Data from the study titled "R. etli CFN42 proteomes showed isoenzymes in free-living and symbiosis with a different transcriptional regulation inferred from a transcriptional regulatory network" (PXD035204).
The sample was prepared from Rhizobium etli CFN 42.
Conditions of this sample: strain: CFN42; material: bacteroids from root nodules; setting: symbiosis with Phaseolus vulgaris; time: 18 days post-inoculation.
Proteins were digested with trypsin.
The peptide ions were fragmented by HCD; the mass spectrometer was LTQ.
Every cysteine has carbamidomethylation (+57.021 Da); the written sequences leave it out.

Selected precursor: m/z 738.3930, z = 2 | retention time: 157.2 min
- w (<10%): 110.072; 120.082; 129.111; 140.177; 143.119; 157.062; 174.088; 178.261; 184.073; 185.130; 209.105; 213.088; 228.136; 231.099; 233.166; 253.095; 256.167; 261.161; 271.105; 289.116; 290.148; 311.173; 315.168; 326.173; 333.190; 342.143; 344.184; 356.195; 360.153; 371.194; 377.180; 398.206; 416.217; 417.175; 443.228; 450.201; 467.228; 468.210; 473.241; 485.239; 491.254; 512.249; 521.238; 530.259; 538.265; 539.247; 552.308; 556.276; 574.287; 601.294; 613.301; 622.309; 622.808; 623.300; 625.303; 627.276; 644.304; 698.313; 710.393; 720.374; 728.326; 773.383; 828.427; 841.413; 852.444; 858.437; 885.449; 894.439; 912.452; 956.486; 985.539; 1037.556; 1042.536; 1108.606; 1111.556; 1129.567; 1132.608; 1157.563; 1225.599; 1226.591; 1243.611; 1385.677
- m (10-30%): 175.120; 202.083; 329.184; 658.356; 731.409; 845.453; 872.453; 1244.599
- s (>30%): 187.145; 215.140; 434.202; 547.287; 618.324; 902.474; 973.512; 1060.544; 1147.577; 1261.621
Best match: ETLFIVDPIDGTR
Reliability: very likely
Modifications: none; Error: +3.2 ppm; Taxon: Rhizobium etli; Residues the ladder does not order: E1-T2, P8-D10, G11-T12
Marked peaks:
175.120: y1 +R
333.190: y3 +GT
658.356: y6 +PID
773.383: y7 +D
872.453: y8 +V
985.539: y9 +I
1132.608: y10 +F
231.099: b2 +ET
344.184: b3 +L
491.254: b4 +F
213.088: b2-H2O
326.173: b3-H2O
473.241: b4-H2O
120.082: imm. F